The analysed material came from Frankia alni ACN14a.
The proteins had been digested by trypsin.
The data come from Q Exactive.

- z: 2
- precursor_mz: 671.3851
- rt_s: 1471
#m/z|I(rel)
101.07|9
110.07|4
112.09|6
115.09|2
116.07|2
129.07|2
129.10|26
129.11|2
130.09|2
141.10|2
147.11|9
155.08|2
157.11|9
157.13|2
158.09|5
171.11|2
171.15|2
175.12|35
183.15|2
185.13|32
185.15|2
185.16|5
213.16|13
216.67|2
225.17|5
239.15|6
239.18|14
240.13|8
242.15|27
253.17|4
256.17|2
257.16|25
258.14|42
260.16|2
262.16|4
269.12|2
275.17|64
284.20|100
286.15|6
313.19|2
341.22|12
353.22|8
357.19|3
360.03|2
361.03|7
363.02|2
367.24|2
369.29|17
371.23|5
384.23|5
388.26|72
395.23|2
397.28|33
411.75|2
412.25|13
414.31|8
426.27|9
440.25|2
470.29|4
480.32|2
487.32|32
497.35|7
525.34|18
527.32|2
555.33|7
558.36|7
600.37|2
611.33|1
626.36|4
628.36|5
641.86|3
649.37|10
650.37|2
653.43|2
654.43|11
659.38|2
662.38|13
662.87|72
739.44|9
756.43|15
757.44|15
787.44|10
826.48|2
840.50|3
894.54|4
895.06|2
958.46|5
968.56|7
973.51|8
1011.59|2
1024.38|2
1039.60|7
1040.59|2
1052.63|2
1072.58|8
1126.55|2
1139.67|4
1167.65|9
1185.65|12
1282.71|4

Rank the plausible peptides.
RLVGEALTQAQR - confident, 99%

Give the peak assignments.
prec-NH3²⁺ 662.87
y1 175.12
prec-H2O²⁺ 662.38
y11 1185.65
y7 787.44
b7 739.44
b11 1167.65
b4 426.27
Imm-Q 101.07
y1-H2O 157.11
y10 1072.58
y9 973.51
b9 968.56
b10 1039.60
b5 555.33
y2-NH3 286.15
Imm-R-NH3 112.09
y1-NH3 158.09
b2-NH3 253.17
b6 626.36
b8 840.50
y3-NH3 357.19
a1 129.11
b8-H2O²⁺ 411.75

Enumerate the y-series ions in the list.
y1, y7, y9, y10 and y11.

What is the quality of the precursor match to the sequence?
The calculated m/z is 671.3835, so the error is +2.4 ppm.